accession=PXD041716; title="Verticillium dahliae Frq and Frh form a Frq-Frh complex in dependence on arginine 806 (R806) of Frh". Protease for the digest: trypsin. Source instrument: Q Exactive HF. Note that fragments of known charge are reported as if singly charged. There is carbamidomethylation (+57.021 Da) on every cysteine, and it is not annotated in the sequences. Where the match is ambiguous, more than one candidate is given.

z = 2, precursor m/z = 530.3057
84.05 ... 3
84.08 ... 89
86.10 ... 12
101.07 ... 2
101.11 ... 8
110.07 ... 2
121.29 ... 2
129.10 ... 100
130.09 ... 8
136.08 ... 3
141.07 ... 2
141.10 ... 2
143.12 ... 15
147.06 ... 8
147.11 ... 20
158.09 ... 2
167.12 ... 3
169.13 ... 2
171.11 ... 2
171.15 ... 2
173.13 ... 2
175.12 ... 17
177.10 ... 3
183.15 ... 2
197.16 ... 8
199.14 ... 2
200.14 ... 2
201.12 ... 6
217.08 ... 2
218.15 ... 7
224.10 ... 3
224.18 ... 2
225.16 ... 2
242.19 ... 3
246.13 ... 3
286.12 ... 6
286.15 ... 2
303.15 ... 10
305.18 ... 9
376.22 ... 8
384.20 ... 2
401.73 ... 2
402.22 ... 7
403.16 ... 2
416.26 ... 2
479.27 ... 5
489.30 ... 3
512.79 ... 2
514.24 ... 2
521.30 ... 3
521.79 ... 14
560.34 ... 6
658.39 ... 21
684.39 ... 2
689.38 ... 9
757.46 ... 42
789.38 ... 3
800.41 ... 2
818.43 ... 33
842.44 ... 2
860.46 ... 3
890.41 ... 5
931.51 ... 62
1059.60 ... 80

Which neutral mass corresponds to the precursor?
The expression (m/z − 1.00728) × 2 evaluates to 1058.597 Da.

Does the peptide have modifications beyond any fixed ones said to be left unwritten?
None to report.

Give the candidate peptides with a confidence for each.
KLEEALASAK
Certainty: firm, 99%

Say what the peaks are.
147.11 [y1], 218.15 [y2], 305.18 [y3], 376.22 [y4], 489.30 [y5], 560.34 [y6], 689.38 [y7], 818.43 [y8], 931.51 [y9], 242.19 [b2], 684.39 [b6], 129.10 [y1-H2O], 130.09 [y1-NH3], 200.14 [y2-H2O], 201.12 [y2-NH3], 800.41 [y8-H2O], 224.18 [b2-H2O], 225.16 [b2-NH3], 101.11 [a1], 521.30 [prec-H2O^2+], 521.79 [prec-NH3^2+], 1059.60 [prec], 84.05 [imm. E-H2O], 84.08 [imm. K-NH3], 86.10 [imm. L/I]

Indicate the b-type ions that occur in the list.
b2 and b6.

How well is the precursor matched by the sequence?
Calculated m/z 530.3059 implies an error of -0.3 ppm.

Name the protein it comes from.
Uncharacterized protein (BJF96_g2747, A0AA45ANC5), residues 968 to 977 (shared; other genes: 1).

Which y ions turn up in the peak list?
y1, y2, y3, y4, y5, y6, y7, y8 and y9.